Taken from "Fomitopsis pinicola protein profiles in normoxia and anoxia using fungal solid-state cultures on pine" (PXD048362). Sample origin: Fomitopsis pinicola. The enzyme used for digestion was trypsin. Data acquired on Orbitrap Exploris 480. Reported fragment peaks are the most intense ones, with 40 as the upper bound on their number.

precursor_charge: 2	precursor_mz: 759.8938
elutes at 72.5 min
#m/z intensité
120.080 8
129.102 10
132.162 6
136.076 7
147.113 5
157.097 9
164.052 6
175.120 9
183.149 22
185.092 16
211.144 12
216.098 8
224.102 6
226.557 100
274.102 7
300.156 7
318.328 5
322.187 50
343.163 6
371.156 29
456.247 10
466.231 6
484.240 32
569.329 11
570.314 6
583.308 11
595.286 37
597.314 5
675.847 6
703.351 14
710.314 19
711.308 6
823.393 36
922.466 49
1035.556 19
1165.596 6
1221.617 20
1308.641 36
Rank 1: LPSGEIVLDGTDFR
Probability: 0.99
Modified residues: none
Molecular formula: C67H107N17O23
Precursor mass error: +0.3 ppm
Intensity explained: 72%
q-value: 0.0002
From protein: NAD-specific glutamate dehydrogenase (FOMPIDRAFT_1023833, S8E6H1)
Protein positions: 774-787
Residues whose order the peaks leave open: G4-E5, G10-D12
Peak identities: immonium F at 120.080, PS-CO internal at 157.097, y1 at 175.120, a2 at 183.149, PS internal at 185.092, b2 at 211.144, SGE internal at 274.102, GEI internal at 300.156, y2 at 322.187, PSGE internal at 371.156, a5 at 456.247, b5-H2O at 466.231, b5 at 484.240, a6 at 569.329, PSGEIV internal at 583.308, y5 at 595.286, b6 at 597.314, y13 2+ at 703.351, y6 at 710.314, y7 at 823.393, y8 at 922.466, y9 at 1035.556, y11 at 1221.617, y12 at 1308.641